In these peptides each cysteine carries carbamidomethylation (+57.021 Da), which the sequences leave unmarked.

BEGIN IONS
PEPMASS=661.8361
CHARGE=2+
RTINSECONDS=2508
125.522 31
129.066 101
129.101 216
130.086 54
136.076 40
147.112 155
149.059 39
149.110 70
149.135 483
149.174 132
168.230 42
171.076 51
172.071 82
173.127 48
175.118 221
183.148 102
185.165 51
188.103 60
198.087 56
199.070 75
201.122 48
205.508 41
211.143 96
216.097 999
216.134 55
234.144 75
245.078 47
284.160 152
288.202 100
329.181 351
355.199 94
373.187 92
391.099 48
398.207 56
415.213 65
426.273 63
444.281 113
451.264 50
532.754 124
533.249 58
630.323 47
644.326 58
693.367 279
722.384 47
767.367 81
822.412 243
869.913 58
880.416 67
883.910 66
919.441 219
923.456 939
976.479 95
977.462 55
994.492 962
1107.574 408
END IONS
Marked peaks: 216.097 b2+, 994.492 y8+, 923.456 y7+, 1107.574 y9+, 329.181 b3+, 693.367 y5+, 822.412 y6+, 175.118 y1+, 288.202 y2+, 976.479 y8-H2O+, 199.070 b2-NH3+, 188.103 a2+, 198.087 b2-H2O+, 977.462 y8-NH3+, 451.264 y3+, 136.076 immonium Y
Matches:
1. TNLATENQYLR, 99%
Chemical formula: C56H91N17O20; Calculated mass: 1321.6626 Da; Mass error: -3.8 ppm; Share of listed intensity explained: 58%; Bonds covered: 8 of 10; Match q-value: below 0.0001; Stretches of unproven order: T1-N2, N7-Q8

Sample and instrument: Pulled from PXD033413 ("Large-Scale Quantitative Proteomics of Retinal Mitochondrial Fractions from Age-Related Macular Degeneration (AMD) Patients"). Sample from Homo sapiens. Conditions of this sample: material: retinal pigment epithelium, organelle-enriched fraction; clinical group: early AMD (Minnesota Grading System stage 2). The peptides come from proteins digested with trypsin. Mass spectrometer: Orbitrap Fusion Lumos.